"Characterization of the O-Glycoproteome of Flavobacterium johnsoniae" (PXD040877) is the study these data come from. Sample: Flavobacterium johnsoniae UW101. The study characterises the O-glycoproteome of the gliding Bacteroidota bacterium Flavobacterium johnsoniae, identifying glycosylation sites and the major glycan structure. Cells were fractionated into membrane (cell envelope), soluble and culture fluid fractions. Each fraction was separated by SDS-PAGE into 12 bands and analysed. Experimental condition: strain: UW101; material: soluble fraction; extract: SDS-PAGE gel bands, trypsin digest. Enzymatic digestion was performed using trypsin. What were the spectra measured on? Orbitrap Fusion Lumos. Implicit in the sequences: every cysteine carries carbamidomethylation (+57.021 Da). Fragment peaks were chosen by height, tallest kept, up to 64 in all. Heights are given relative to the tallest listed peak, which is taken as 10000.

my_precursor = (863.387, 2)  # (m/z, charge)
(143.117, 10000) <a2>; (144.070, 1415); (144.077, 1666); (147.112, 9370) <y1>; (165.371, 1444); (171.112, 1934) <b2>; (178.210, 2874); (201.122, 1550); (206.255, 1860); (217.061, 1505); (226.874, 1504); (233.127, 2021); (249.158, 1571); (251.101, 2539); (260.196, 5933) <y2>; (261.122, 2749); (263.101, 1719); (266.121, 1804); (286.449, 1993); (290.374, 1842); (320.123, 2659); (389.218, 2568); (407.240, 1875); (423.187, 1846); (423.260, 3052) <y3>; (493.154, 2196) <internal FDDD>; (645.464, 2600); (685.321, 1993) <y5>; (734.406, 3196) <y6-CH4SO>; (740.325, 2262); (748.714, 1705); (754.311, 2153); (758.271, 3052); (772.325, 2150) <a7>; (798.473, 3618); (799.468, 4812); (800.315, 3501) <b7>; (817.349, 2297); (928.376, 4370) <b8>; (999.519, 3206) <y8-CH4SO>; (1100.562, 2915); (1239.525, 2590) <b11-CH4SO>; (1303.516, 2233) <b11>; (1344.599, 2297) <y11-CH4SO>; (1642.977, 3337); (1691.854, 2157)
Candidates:
* GLFDDDHQLM(ox)DYLK | 0.99
Elemental formula: C76H112N18O26S | Calculated mass: 1724.7716 Da | Share of listed intensity explained: 45% | Bonds covered: 7 of 13 | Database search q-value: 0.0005 | From protein: Trigger factor, N-terminal domain protein (Fjoh_1701, A5FJ86) | Location: 210-223 | Organism: Flavobacterium johnsoniae | Order not shown by the fragments: G1-L2, F3-H7, M10-D11